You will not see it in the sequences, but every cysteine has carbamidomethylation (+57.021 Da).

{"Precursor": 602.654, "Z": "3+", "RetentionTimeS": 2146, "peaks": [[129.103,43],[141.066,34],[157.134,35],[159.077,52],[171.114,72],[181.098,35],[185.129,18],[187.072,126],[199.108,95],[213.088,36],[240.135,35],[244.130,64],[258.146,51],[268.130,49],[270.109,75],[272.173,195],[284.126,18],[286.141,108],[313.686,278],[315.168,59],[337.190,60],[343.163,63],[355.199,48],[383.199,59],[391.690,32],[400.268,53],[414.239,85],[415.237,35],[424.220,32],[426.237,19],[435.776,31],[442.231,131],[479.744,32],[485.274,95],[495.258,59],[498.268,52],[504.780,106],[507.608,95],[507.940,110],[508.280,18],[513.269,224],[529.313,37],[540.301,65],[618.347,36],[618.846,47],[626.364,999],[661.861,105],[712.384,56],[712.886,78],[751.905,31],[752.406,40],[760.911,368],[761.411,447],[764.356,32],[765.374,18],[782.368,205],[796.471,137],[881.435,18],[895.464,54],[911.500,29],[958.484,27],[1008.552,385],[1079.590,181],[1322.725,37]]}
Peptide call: ADVPTSGVAPDGIPERPK (confidence 99%)
PTMs: none
Molecular formula: C78H128N22O27
Backbone bonds with an ion: 12 of 17
From protein: Protein KRBA1 (KRBA1, A5PL33)
Taxon: Homo sapiens
Measured neutral mass: 1804.940 Da
Order not fixed by the main ion series: A1-D2, G7-V8, G12-I13, R16-K18
Peak labels:
400.27 y3+
529.31 y4+
626.36 y5+
313.69 y5++
796.47 y7+
911.50 y8+
1008.55 y9+
504.78 y9++
1079.59 y10+
540.30 y10++
618.35 y12++
1322.73 y13+
661.86 y13++
712.38 y14++
760.91 y15++
507.61 y15+++
187.07 b2+
286.14 b3+
383.20 b4+
895.46 b10+
129.10 y1-H2O+
751.91 y15-H2O++
268.13 b3-H2O+
159.08 a2+
258.15 a3+
355.20 a4+
171.11 int VA
181.10 int PT-H2O
199.11 int PT
213.09 int PD
244.13 int SGV
270.11 int PDG
284.13 int APD
315.17 int SGVA
343.16 int PTSG
442.23 int PTSGV
513.27 int PTSGVA
507.94 y15+++ isotope
618.85 y12++ isotope
712.89 y14++ isotope
752.41 y15-H2O++ isotope
761.41 y15++ isotope

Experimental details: Taxon: Homo sapiens. Ion dissociation was performed by HCD.